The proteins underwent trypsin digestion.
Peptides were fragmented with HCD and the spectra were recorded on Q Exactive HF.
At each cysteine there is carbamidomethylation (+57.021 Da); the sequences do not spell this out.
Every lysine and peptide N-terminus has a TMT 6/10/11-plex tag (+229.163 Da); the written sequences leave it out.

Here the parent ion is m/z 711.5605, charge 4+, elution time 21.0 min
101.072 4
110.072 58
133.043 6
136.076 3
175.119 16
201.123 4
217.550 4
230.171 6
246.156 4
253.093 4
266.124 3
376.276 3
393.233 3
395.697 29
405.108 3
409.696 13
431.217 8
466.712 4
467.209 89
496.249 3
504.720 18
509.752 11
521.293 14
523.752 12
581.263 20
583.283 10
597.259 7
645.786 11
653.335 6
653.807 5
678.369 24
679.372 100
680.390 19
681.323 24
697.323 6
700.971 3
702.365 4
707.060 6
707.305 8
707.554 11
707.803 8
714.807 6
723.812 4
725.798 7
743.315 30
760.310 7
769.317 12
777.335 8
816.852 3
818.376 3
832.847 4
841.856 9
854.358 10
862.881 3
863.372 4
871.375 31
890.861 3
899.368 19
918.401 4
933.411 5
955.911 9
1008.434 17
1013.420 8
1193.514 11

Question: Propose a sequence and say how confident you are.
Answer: YQCHDIDECSLGQHQCSSYAR [0.99]

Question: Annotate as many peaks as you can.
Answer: b5(2+) (467.209); H immonium (110.072); y7 (871.375); y6 (743.315); b3 (681.323); b7(2+) (581.263); y15(2+) (899.368); y8(2+) (504.720); y8 (1008.434); y1 (175.119); b2 (521.293); b4(2+) (409.696); b10(2+) (769.317); b6(2+) (523.752); prec-NH3(4+) 13C (707.554); y10 (1193.514); b8(2+) (645.786); y5 (583.283); y14(2+) (841.856); y16(2+) (955.911); prec-NH3(4+) 13C2 (707.803); y17(2+) (1013.420); prec-NH3(4+) (707.305); y13(2+) (777.335); y10(2+) (597.259); b9(2+) (725.798); b10-H2O(2+) (760.310); prec-H2O(4+) (707.060); a3 (653.335); intact tag (230.171); y12(2+) (697.323); C(cam) immonium (133.043); y11(2+) (653.807); b5 (933.411); y14-H2O(2+) (832.847); Q immonium (101.072); b13(2+) (918.401); int(HD) (253.093); int(SL) (201.123); y2 (246.156); Y immonium (136.076); y4 (496.249); y15-NH3(2+) (890.861); int(DEC) (405.108); b4 (818.376); b11-H2O(2+) (816.852); b1 (393.233); b15(3+) (700.971); int(QH) (266.124)

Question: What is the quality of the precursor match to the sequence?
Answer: The calculated m/z is 711.5588, so the error is +2.4 ppm.

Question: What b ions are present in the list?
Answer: b1, b2, b3, b4, b5, b6, b7, b8, b9, b10, b13 and b15.

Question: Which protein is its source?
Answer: Nephronectin (Npnt, A0A0G2K8C1), residues 258 to 278.

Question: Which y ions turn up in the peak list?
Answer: y1, y2, y4, y5, y6, y7, y8, y10, y11, y12, y13, y14, y15, y16 and y17.